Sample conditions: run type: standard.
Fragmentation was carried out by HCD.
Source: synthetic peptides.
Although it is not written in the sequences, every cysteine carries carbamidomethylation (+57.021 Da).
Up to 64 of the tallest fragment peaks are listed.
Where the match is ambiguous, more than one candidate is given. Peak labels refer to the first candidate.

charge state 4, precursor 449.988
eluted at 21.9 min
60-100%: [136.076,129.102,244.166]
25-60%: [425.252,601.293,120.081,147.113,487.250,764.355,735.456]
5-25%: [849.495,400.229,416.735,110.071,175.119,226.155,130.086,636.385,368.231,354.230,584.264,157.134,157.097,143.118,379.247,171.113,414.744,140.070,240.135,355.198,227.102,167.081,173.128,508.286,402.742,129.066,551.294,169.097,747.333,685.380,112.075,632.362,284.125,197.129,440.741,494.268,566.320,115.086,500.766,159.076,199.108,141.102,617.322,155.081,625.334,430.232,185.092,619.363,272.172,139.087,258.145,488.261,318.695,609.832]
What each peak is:
147.113 y1 +K
244.166 y2 +P
430.232 y4 +GE
487.250 y5 +G
601.293 y6 +N
764.355 y7 +Y
379.247 b3 +KIH
636.385 b6 +VSA
318.695 b6(2+)
735.456 b7 +V
368.231 b7(2+)
849.495 b8 +N
425.252 b8(2+)
129.102 y1-18
130.086 y1-17
226.155 y2-18
355.198 y3-18
584.264 y6-17
747.333 y7-17
619.363 b6-17
416.735 b8-17(2+)
508.286 b10-18(2+)
143.118 internal AV-28
157.097 internal PS-28
159.076 internal SA
167.081 internal PS-18
171.113 internal AV
185.092 internal PS
199.108 internal EP-28
227.102 internal EP
240.135 internal VSA-18
258.145 internal VSA
284.125 internal GEP
110.071 imm H
136.076 imm Y
ID: KIHVSAVNPSYNGGEPK (0.99)
Chemical formula: C79H125N23O25
Calculated monoisotopic mass: 1795.9217 Da
Measured neutral mass: 1795.923 Da
Stretches of unproven order: K1-H3, V4-A6, P9-S10, G14-E15